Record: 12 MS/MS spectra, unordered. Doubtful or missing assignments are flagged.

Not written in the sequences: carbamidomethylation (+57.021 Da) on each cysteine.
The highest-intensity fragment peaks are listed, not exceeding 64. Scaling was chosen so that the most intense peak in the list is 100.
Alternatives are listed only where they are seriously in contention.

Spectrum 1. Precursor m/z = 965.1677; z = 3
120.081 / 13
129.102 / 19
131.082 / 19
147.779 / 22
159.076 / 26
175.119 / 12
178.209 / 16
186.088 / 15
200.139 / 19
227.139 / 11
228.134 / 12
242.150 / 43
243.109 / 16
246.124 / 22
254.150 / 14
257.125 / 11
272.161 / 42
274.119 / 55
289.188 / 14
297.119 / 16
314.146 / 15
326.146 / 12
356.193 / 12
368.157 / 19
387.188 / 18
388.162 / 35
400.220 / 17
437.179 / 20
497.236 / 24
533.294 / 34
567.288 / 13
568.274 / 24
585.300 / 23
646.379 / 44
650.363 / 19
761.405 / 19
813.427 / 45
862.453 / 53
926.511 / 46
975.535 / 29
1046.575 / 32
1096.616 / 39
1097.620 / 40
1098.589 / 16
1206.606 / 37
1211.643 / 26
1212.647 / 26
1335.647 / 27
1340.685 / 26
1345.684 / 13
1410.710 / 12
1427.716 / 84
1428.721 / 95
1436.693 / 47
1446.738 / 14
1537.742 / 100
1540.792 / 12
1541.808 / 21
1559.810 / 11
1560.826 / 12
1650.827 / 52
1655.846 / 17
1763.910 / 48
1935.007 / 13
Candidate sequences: unassigned

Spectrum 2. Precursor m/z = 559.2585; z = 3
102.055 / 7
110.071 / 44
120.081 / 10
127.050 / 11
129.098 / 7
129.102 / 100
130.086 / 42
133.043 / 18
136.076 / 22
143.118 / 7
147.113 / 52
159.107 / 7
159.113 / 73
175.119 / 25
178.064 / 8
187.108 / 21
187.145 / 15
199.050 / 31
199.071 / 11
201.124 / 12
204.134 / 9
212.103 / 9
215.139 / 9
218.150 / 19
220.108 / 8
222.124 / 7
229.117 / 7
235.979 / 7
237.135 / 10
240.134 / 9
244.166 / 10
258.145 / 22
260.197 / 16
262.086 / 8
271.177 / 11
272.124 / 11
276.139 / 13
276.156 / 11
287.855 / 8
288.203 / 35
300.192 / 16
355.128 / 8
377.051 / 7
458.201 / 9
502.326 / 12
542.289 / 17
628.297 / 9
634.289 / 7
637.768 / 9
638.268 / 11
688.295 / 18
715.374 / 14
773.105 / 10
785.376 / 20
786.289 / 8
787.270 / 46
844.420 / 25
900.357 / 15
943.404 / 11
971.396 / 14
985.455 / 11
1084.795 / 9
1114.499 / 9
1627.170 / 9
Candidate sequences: unknown

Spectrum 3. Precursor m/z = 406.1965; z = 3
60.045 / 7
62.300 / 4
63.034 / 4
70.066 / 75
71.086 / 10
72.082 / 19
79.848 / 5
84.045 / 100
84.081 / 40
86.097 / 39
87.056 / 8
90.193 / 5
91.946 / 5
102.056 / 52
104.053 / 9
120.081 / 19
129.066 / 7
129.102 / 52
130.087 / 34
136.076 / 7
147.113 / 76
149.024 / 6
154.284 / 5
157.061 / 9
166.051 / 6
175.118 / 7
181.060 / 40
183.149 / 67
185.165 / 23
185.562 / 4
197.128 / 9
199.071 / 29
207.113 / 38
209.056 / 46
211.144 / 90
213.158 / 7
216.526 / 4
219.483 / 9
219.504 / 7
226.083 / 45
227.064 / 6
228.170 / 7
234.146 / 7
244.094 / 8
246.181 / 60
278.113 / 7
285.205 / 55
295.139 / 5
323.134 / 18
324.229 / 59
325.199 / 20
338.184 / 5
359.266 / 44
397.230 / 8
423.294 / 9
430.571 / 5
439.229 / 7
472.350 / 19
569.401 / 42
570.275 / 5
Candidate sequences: {"(+42.01)-NIT(+79.97)PKT(+79.97)IVK via the M+1 peak": "95%", "(+42.01)-N(+0.98)IT(+79.97)PKT(+79.97)IVK": "5%"}
The extra dalton could be deamidation or an isotope peak.
Mods: acetylation on the N-terminus, phosphorylation on T3 and phosphorylation on T6; Theoretical neutral mass: 1214.5713 Da; Share of listed intensity explained: 33%
Peak assignments for the first candidate:
60.045 / 7 ?
62.300 / 4 ?
63.034 / 4 ?
70.066 / 75 P immonium
71.086 / 10 ?
72.082 / 19 V immonium
79.848 / 5 ?
84.045 / 100 ?
84.081 / 40 K-NH3 immonium
86.097 / 39 L/I immonium
87.056 / 8 N immonium
90.193 / 5 ?
91.946 / 5 ?
102.056 / 52 ?
104.053 / 9 ?
120.081 / 19 ?
129.066 / 7 a1
129.102 / 52 y1-H2O
130.087 / 34 y1-NH3
136.076 / 7 ?
147.113 / 76 y1
149.024 / 6 ?
154.284 / 5 ?
157.061 / 9 b1
166.051 / 6 ?
175.118 / 7 ?
181.060 / 40 ?
183.149 / 67 ?
185.165 / 23 ?
185.562 / 4 ?
197.128 / 9 ?
199.071 / 29 ?
207.113 / 38 ?
209.056 / 46 ?
211.144 / 90 ?
213.158 / 7 ?
216.526 / 4 ?
219.483 / 9 ?
219.504 / 7 ?
226.083 / 45 ?
227.064 / 6 ?
228.170 / 7 y2-H2O
234.146 / 7 ?
244.094 / 8 ?
246.181 / 60 y2
278.113 / 7 ?
285.205 / 55 ?
295.139 / 5 ?
323.134 / 18 ?
324.229 / 59 ?
325.199 / 20 ?
338.184 / 5 ?
359.266 / 44 y3
397.230 / 8 ?
423.294 / 9 ?
430.571 / 5 ?
439.229 / 7 ?
472.350 / 19 ?
569.401 / 42 ?
570.275 / 5 ?

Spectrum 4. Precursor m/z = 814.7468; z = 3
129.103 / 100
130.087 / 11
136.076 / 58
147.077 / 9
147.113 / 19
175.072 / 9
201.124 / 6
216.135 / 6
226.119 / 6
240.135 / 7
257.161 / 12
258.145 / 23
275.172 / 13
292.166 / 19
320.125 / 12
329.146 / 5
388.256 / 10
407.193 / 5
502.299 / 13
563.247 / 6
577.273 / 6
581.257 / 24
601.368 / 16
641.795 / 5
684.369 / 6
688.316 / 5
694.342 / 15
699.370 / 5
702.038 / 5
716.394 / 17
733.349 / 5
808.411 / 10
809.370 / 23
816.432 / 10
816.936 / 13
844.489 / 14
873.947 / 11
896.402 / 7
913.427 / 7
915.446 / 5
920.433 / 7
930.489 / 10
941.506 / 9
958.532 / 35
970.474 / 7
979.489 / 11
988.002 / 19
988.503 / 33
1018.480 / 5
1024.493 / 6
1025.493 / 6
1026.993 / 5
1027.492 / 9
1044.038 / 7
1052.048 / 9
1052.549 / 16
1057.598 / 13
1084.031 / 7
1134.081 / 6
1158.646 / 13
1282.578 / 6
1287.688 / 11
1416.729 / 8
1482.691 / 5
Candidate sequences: unassigned

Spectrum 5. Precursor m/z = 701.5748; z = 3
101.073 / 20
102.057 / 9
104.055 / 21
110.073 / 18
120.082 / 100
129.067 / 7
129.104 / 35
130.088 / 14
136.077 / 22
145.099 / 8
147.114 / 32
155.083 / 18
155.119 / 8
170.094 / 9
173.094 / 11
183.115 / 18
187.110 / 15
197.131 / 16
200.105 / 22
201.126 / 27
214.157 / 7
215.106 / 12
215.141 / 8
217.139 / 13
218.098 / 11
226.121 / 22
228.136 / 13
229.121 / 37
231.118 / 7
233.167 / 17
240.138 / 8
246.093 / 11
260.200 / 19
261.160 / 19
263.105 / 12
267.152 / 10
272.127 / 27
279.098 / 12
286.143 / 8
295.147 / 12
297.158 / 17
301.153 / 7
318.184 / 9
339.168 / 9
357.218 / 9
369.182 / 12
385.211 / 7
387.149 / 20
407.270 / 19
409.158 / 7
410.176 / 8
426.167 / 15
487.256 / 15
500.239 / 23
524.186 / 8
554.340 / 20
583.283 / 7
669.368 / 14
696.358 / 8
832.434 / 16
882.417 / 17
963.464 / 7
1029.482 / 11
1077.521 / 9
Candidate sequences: unknown

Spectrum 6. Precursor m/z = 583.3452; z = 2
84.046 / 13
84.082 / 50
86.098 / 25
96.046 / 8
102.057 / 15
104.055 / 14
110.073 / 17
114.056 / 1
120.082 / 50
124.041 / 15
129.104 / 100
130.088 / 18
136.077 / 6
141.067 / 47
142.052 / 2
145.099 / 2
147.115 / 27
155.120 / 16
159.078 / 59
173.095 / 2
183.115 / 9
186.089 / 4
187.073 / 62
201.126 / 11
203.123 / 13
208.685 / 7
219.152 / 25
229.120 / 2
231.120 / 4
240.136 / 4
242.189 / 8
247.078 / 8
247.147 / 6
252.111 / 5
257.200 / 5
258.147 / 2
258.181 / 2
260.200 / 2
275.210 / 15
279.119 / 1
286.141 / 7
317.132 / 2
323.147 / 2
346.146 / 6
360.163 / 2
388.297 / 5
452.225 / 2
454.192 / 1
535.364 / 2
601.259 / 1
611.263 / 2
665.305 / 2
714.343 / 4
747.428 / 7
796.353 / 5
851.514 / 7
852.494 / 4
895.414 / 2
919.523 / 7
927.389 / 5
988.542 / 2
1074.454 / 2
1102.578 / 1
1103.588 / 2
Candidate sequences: no reliable match

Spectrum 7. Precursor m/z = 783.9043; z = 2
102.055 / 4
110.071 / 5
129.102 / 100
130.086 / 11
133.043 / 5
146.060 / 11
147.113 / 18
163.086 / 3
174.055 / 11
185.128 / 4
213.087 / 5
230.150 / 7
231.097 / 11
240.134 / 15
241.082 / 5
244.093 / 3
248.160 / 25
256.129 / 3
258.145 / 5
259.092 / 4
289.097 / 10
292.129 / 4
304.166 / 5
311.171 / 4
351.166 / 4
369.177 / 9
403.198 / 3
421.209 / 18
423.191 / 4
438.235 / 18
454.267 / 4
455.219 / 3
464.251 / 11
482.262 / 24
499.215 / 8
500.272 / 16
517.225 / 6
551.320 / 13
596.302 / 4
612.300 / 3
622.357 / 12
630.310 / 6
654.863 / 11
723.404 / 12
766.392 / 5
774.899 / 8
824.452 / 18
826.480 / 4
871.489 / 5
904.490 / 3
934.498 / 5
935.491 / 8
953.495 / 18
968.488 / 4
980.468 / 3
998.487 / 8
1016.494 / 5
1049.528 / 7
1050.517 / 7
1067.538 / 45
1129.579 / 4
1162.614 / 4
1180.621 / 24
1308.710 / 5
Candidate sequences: no peptide assigned

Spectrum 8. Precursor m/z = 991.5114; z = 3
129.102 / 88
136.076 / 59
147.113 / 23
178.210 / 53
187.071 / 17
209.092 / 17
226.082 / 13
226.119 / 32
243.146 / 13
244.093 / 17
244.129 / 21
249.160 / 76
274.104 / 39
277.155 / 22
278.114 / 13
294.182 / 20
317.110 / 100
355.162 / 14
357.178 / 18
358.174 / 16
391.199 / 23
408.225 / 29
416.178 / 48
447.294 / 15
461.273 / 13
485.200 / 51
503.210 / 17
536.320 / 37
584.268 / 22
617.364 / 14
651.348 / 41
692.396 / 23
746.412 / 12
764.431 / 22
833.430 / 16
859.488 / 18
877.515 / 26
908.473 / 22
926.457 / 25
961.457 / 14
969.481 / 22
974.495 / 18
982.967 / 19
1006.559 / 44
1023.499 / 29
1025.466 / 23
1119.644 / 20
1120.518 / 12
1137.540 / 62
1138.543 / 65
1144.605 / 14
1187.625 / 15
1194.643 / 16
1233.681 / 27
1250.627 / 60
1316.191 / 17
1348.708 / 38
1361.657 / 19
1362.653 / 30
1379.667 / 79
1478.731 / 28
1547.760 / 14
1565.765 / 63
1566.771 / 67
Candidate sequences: unassigned

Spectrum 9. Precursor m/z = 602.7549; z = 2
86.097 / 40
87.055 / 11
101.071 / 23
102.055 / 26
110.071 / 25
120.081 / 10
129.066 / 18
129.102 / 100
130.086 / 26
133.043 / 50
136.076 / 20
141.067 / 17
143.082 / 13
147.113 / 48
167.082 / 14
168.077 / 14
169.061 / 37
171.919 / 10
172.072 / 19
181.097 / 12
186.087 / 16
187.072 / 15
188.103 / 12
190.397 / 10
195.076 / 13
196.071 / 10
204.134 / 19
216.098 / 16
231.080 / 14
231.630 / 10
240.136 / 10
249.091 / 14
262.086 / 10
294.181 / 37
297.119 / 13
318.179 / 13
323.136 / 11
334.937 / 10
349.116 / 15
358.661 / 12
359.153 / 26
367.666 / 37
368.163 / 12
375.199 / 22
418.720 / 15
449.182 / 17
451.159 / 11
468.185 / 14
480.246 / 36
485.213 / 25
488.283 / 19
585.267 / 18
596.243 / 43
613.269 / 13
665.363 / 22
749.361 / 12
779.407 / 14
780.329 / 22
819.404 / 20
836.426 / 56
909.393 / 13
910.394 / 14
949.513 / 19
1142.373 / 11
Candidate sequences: unassigned

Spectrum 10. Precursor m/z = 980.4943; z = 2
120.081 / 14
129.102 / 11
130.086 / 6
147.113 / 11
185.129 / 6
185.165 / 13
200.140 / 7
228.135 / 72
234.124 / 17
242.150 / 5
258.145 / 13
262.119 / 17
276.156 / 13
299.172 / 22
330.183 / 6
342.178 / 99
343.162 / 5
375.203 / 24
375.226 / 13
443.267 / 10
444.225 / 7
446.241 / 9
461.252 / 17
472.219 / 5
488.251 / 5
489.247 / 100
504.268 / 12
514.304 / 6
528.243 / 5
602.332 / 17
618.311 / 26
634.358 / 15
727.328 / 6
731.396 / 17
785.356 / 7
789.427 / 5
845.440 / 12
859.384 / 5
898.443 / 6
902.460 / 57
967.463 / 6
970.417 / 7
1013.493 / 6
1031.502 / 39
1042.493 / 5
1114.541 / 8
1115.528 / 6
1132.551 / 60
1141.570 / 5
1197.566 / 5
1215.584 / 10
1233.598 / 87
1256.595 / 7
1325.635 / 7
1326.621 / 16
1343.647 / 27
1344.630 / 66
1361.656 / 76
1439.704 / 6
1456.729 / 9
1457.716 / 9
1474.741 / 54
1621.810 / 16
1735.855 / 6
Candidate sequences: not identified

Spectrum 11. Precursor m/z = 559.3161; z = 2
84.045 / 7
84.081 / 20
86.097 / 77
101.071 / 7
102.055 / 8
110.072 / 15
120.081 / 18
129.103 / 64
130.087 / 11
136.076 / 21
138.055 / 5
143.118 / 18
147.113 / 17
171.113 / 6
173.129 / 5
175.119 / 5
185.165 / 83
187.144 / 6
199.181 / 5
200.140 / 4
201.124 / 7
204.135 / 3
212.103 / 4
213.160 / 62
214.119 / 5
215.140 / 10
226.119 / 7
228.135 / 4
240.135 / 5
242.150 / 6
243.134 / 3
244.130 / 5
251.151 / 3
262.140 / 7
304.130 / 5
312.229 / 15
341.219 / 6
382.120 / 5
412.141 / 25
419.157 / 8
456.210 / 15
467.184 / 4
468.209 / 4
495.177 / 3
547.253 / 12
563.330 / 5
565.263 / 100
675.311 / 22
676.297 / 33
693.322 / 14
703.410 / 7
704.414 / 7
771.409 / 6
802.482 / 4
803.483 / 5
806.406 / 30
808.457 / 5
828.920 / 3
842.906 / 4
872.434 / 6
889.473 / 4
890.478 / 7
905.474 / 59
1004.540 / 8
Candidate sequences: no reliable match

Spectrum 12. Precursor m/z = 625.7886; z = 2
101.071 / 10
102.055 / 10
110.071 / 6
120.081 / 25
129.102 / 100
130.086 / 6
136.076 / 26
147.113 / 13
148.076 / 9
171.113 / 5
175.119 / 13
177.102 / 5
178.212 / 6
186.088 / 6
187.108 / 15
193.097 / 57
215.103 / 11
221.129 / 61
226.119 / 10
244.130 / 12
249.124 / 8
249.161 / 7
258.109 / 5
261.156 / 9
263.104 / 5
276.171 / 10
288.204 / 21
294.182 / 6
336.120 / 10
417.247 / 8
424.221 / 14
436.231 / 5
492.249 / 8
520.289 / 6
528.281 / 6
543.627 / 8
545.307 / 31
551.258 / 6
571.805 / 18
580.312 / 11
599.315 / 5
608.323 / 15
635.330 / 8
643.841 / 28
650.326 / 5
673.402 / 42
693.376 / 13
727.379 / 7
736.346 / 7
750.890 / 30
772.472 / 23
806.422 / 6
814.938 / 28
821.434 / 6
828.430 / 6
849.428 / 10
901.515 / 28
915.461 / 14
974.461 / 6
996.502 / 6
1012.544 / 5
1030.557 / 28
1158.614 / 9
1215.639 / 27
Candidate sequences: unknown

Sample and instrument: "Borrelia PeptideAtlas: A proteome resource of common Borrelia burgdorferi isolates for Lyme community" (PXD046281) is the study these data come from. The material is from Borreliella burgdorferi.